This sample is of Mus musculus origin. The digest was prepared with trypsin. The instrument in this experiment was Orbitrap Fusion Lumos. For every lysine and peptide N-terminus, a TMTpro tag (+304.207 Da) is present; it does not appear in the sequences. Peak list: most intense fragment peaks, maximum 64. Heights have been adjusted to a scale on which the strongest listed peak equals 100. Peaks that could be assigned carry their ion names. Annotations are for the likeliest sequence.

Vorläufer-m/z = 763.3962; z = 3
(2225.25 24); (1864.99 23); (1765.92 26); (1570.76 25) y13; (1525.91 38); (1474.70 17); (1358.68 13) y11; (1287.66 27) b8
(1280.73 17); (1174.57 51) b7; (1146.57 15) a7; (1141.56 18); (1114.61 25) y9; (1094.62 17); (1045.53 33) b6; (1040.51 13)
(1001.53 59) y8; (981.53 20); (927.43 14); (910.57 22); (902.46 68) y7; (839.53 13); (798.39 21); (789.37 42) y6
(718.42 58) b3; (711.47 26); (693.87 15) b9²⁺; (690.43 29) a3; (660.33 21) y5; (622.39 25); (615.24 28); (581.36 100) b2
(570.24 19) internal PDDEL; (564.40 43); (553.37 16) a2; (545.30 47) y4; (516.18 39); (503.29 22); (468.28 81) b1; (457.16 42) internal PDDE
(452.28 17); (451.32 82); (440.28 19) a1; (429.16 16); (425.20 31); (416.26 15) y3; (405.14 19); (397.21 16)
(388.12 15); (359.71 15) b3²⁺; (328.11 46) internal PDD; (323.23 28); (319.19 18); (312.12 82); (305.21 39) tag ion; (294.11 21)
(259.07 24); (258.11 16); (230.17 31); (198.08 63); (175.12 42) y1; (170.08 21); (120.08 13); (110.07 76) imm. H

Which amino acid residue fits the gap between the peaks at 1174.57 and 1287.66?
The gap is 113.09, which matches leucine or isoleucine (L/I), residue mass 113.08.

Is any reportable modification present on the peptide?
No modifications to list.

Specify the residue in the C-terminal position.
It is arginine (R).

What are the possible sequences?
  YIHPDDELVLEDELQR, probability 0.99

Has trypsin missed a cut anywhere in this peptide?
None.

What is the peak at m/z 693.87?
The signal at m/z 693.87 is annotated b9²⁺: the first 9 residues (YIHPDDELV), charge 2+.